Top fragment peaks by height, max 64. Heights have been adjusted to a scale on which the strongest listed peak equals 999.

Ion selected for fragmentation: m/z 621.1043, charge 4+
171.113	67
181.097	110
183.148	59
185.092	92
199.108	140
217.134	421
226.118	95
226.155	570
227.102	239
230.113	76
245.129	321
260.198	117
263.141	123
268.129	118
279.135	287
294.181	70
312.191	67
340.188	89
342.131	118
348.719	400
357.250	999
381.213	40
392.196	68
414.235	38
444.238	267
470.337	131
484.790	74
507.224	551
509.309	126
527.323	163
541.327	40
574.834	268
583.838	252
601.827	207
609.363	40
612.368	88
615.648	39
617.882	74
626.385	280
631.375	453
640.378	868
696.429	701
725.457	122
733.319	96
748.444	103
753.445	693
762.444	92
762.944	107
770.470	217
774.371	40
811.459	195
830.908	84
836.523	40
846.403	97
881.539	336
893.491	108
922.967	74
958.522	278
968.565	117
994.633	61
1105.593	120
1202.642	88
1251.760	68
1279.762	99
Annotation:
| m/z | ion |
|---|---|
| 260.20 | y2 +KL |
| 357.25 | y3 +P |
| 470.34 | y4 +I |
| 696.43 | y6 +PQ(deam) |
| 348.72 | y6 2+ |
| 811.46 | y7 +D |
| 958.52 | y8 +F |
| 1105.59 | y9 +F |
| 1202.64 | y10 +P |
| 601.83 | y10 2+ |
| 444.24 | b4 |
| 753.45 | b7 +PVL |
| 881.54 | b8 +K |
| 968.57 | b9 +S |
| 484.79 | b9 2+ |
| 583.84 | b11 2+ +PT |
| 1279.76 | b12 +I |
| 640.38 | b12 2+ |
| 762.44 | b14 2+ +PF |
| 893.49 | b16 2+ +FD |
| 574.83 | b11-H2O 2+ |
| 631.38 | b12-H2O 2+ |
| 1251.76 | a12 |
| 171.11 | internal PT-CO |
| 181.10 | internal PT-H2O |
| 185.09 | internal SP |
| 199.11 | internal PT |
| 217.13 | internal PF-CO |
| 226.16 | internal PK |
| 227.10 | internal PQ(deam) |
| 245.13 | internal PF |
| 294.18 | internal PTI-H2O |
| 312.19 | internal PTI |
| 340.19 | internal PQ(deam)I |
| 342.13 | internal DPQ(deam) |
| 392.20 | internal PFF |
| 414.24 | internal KSPT |
| 507.22 | internal PFFD |
| 733.32 | internal PFFDPQ(deam) |
| 762.94 | b14 2+ iso1 |
First choice: GRVMPVLKSPTIPFFDPQ(deam)IPKL (prob. 99%)
Formula: C118H189N27O29S
Calculated monoisotopic mass: 2480.3865 Da
Error: +0.6 ppm
Backbone bonds with an ion: 13 of 21
Organism: Homo sapiens
Neutral mass: 2480.388 Da
Residues the ladder does not order: G1-M4, P5-L7, P10-T11, P17-Q18, K21-L22

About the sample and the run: Source species: Homo sapiens. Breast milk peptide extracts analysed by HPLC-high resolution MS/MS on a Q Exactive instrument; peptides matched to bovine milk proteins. Sample conditions: material: breast milk. MS2 fragmentation method: HCD.